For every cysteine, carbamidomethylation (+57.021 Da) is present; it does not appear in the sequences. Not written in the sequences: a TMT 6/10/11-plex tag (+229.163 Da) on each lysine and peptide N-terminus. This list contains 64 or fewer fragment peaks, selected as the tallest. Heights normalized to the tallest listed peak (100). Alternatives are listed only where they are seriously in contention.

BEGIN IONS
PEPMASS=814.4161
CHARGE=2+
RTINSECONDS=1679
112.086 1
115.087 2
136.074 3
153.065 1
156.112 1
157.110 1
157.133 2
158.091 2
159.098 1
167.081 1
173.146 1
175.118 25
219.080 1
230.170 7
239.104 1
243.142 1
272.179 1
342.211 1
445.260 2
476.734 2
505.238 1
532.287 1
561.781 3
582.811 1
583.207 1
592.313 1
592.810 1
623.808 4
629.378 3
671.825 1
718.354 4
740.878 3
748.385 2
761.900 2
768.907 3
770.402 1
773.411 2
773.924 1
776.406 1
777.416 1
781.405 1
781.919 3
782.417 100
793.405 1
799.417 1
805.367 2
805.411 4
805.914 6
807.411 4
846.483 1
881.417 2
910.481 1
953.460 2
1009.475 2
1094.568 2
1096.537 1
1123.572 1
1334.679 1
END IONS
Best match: SGASGEYAGLM[+15.9949]AIR
Estimated confidence: leaning, 75%
Measured neutral mass: 1626.818 Da
Fragment matches: 175.118 -> y1 | 910.481 -> y8 | 1096.537 -> y10 | 445.260 -> b3 | 532.287 -> b4 | 718.354 -> b6 | 881.417 -> b7 | 1009.475 -> b9 | 158.091 -> y1-NH3 | 342.211 -> y3-NH3 | 846.483 -> y8-CH4SO | 782.417 -> precursor-CH4SO++ | 805.411 -> precursor-H2O++ | 112.086 -> R-NH3 immonium | 136.074 -> Y immonium | 230.170 -> intact tag | 805.914 -> precursor-H2O++ isotope

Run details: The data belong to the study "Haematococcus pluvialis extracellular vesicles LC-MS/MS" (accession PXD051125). The study profiles the proteins of extracellular vesicles isolated from the culture medium of the microalga Haematococcus pluvialis at three growth stages (green vegetative motile, green nonmotile, red nonmotile cyst), grown under high light and sodium acetate stress. Two biological replicates per stage were TMT-labelled, pooled, and fractionated by HPLC before LC-MS/MS. EVs isolated from culture medium; proteins extracted with an exosome protein kit, reduced with DTT, alkylated with iodoacetamide, trypsin digested, C18 desalted, TMT labelled, HPLC fractionated, LC-MS/MS, MaxQuant. Recorded for this sample: organism: Haematococcus pluvialis; material: extracellular vesicles from culture medium; treatment: high light (350 µmol/m2/s) and sodium acetate (45 mM) stress; extract: exosome protein extraction kit, tryptic peptides; method: TMT labelling, HPLC fractionation, LC-MS/MS. The enzyme used for digestion was trypsin.